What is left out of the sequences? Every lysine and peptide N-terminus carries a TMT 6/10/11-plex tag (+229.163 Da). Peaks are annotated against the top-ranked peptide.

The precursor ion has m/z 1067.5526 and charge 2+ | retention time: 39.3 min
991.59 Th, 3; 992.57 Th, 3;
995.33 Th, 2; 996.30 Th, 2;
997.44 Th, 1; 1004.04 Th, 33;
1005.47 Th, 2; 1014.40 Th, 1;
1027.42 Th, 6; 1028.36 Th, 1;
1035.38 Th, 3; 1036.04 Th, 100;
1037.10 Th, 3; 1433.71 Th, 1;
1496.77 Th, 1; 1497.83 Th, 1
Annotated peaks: 991.59 = y(6)
Peptide call: FM[+15.9949]NPFNM[+15.9949]PNLYQK
Chance of being right: 0.90
Molecular formula: C92[13C]8H150N20[15N]2O25S2 | Calculated mass: 2133.0793 Da | Share of listed intensity explained: 2% | Taxon: Homo sapiens | Observed mass: 2133.091 Da

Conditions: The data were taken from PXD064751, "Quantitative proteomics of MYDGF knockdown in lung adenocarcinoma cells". Species of origin: Homo sapiens. Digestion was done with trypsin. These are CID spectra acquired on Orbitrap Fusion Lumos. Expect fragment mass errors of up to 0.5 m/z.